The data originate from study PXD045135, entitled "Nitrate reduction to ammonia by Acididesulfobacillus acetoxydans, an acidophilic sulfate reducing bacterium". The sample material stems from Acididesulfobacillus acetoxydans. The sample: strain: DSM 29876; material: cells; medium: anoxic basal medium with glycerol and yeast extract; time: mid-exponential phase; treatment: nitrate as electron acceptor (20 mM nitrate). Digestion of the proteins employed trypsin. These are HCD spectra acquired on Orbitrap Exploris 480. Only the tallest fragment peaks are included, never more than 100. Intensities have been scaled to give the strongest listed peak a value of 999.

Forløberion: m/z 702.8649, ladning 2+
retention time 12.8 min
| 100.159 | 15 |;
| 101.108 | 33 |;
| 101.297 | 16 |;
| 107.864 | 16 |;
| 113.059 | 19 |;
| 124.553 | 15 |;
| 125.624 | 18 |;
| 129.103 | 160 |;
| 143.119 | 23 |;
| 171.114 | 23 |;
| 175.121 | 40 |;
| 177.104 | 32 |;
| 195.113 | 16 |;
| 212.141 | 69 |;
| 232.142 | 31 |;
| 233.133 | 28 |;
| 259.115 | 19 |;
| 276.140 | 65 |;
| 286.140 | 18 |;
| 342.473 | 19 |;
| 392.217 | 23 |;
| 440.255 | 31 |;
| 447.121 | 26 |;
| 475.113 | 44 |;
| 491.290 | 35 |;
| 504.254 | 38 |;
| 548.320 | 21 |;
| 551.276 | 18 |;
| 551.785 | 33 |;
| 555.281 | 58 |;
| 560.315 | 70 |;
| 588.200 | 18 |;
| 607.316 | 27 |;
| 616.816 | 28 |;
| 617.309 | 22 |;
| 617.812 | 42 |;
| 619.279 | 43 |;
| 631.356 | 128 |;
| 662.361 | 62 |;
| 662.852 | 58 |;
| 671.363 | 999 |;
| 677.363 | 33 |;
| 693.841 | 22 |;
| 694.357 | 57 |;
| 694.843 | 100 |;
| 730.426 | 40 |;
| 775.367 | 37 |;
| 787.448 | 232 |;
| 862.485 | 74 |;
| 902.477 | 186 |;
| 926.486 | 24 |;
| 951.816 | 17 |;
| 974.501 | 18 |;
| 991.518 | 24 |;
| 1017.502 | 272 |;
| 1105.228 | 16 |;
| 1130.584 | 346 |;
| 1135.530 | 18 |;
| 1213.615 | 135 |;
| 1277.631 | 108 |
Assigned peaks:
mz,ion
175.121,y(1)
548.320,y(4)
677.363,y(5)
862.485,y(7)
991.518,y(8)
617.812,y(10)(2+)
171.114,b(2)
286.140,b(3)
787.448,y(6)-H2O
974.501,y(8)-NH3
551.785,y(9)-NH3(2+)
143.119,a(2)
694.357,precursor-NH3(2+)
101.108,immonium K
Interpretation: GLDQEGKEYPIR, 99%
Theoretical neutral mass: 1403.7045 Da; Intensity explained: 16%; Bonds covered: 7 of 11; Order not shown by the fragments: G1-L2, G6-K7, Y9-I11
Apparently also in the isolation window: KM(+15.99)IDDGVATNLGR (2+), giving y(2) 232.142, b(2) 276.140, b(4) 504.254, y(5) 560.315, b(5) 619.279, y(6) 631.356, y(7) 730.426, b(7) 775.367, y(9) 902.477, y(10) 1017.502, y(11) 1130.584